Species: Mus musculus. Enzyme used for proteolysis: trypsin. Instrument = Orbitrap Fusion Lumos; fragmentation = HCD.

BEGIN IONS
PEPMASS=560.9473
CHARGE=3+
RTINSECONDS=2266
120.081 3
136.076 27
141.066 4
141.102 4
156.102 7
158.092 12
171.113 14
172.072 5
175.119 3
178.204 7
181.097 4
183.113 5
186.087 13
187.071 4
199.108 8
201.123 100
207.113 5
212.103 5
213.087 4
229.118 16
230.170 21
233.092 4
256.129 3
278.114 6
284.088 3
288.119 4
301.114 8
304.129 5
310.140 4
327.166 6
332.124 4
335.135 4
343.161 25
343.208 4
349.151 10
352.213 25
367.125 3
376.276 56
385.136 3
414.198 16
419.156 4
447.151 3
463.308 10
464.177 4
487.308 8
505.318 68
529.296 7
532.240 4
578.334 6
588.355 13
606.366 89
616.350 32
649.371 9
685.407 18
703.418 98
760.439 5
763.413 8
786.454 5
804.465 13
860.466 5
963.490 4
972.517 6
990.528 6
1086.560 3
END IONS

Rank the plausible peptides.
  DINAYNGETPTEK[TMT6plex], probability 99%

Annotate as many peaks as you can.
376.276: y1; 505.318: y2; 606.366: y3; 703.418: y4; 352.213: y4(2+); 804.465: y5; 990.528: y7; 229.118: b2; 343.161: b3; 414.198: b4; 487.308: y2-18; 588.355: y3-18; 685.407: y4-18; 343.208: y4-18(2+); 786.454: y5-18; 972.517: y7-18; 1086.560: y8-18; 201.123: a2; 158.092: int. NA-28; 171.113: int. TP-28; 172.072: int. NG; 181.097: int. TP-18; 186.087: int. NA; 187.071: int. GE; 199.108: int. TP; 278.114: int. YN; 288.119: int. GET; 301.114: int. NGE; 335.135: int. YNG; 349.151: int. NAY; 464.177: int. YNGE; 136.076: Imm-Y; 230.170: tag ion